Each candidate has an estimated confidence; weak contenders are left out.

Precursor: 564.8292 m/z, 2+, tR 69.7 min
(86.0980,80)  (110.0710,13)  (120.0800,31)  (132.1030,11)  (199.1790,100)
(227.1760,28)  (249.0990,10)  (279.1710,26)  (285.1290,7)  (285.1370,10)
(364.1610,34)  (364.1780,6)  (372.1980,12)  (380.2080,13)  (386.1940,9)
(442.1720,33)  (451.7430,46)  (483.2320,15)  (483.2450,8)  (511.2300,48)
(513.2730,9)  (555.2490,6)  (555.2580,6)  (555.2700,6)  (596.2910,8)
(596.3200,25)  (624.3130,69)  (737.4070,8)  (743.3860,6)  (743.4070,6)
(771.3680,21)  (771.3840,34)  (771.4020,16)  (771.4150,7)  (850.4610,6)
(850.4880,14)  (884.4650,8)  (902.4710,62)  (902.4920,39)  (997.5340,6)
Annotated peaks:
* 132.10 = y1
* 279.17 = y2
* 902.47 = y7
* 451.74 = y7++
* 227.18 = b2
* 737.41 = b6
* 850.49 = b7
* 997.53 = b8
* 884.47 = y7-H2O
* 199.18 = a2
* 285.14 = int. HF
* 364.16 = int. PEH
* 511.23 = int. PEHF
* 624.31 = int. PEHFL
* 771.38 = int. PEHFLF
* 86.10 = imm. L/I
* 110.07 = imm. H
* 120.08 = imm. F
Peptide matches: {"LLPEHFLFL": "95%"}
Mods: none
Molecular formula: C58H85N11O12
Matched intensity: 70%
Bonds covered: 4 of 8
Organism: Homo sapiens
Neutral mass: 1127.644 Da

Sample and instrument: Species: Homo sapiens. Sample details: strain: LCL 721.220; material: B-lymphoblast cell line; genotype: HLA-B*44:05 with tapasin; extract: MHC class I immunoaffinity purified peptides, acid eluted; fraction: 4. Take into account that no protease digestion was applied to these peptides. Measurements were performed with TripleTOF 5600 as the instrument.